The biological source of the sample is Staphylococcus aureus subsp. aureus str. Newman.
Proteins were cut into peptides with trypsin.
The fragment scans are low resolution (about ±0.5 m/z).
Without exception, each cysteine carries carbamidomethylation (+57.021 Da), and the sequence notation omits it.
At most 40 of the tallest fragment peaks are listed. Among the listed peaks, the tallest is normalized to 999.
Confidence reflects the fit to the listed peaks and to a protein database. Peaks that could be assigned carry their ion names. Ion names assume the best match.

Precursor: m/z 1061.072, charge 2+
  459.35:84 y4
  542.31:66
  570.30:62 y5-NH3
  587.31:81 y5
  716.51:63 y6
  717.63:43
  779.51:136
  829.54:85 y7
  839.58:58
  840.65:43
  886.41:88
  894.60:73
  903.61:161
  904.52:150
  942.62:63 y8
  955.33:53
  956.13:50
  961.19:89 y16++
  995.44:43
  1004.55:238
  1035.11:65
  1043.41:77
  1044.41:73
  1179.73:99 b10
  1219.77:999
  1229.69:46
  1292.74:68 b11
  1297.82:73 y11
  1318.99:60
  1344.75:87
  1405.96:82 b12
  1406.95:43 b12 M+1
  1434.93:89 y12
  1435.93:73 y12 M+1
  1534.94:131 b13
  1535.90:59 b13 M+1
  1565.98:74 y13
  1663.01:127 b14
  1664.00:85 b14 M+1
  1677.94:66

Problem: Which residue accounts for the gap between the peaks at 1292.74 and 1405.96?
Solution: The gap amounts to 113.22; the matching residue is leucine or isoleucine (L/I) at residue mass 113.08.

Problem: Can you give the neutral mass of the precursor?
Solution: Evaluating 2 × (m/z − 1.00728) gives 2120.129 Da.

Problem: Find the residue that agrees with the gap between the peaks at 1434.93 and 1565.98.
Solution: The difference is 131.05, which corresponds to methionine (M), residue mass 131.04.

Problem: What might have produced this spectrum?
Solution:
1) SIIEIMHNQILLEQPQSK - 99%

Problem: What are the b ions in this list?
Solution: b10, b11, b12, b13 and b14.

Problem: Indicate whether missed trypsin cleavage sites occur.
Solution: Zero missed sites.

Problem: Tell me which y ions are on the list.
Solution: y4, y5, y6, y7, y8, y11, y12, y13 and y16.

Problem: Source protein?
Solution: Uncharacterized protein (NWMN_1187, A0A0H3KCG1), residues 368 to 385.